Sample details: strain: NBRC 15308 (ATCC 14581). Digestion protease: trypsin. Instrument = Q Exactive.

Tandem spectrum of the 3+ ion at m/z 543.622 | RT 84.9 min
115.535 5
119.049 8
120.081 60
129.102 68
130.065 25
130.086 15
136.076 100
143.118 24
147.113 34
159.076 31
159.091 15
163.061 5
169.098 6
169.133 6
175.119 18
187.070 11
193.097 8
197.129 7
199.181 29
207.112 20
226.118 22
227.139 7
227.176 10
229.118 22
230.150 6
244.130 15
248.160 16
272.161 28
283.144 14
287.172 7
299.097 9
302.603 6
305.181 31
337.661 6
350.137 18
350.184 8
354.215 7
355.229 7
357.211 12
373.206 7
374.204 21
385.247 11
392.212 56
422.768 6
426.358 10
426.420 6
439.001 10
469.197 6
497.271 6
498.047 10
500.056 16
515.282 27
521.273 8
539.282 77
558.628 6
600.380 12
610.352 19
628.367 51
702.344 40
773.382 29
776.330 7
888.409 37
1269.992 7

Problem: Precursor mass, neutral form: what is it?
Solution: It is 1627.844 Da, since (m/z − 1.00728) × 3 gives that value.

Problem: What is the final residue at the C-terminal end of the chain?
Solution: The residue is lysine (K).

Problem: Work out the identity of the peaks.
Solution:
immonium F: 120.081
y1-H2O: 129.102
y1-NH3: 130.086
immonium Y: 136.076
y1: 147.113
TG internal: 159.076
DA internal: 187.070
LL-CO internal: 199.181
b2-H2O: 226.118
LL internal: 227.176
ID internal: 229.118
y2-H2O: 230.150
b2: 244.130
y2: 248.160
TGL internal: 272.161
y3-H2O: 287.172
y3: 305.181
DAY internal: 350.137
y4-H2O: 374.204
TGLL internal: 385.247
y4: 392.212
b5-H2O: 497.271
b5: 515.282
y5-H2O: 521.273
y5: 539.282
b6-H2O: 610.352
b6: 628.367
y6: 702.344
y7: 773.382
y8: 888.409

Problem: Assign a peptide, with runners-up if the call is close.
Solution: DKTGLLIDAYFSGTK (almost certain, 99%)